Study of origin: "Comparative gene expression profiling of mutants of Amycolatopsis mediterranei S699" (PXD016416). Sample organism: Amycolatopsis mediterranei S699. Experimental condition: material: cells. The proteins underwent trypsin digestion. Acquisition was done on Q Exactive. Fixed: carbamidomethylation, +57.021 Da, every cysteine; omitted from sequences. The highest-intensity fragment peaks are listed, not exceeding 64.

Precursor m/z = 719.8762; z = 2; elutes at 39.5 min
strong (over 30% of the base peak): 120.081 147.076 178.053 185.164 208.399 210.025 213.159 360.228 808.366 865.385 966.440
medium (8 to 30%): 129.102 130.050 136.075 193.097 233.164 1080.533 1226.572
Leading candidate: LVFLTGPGHGGQGAQ [fairly confident]
Modified residues: none | Monoisotopic mass: 1437.7365 Da | Precursor error: +1.0 ppm | Share of listed intensity explained: 69% | Bonds covered: 6 of 14 | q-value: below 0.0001 | Residues whose order the peaks leave open: L1-V2, P7-A14
Peaks accounted for: {"y1": 147.076, "y9": 808.366, "y10": 865.385, "y11": 966.440, "y13": 1226.572, "b2": 213.159, "b3": 360.228, "y1-NH3": 130.050, "a2": 185.164, "Imm-F": 120.081}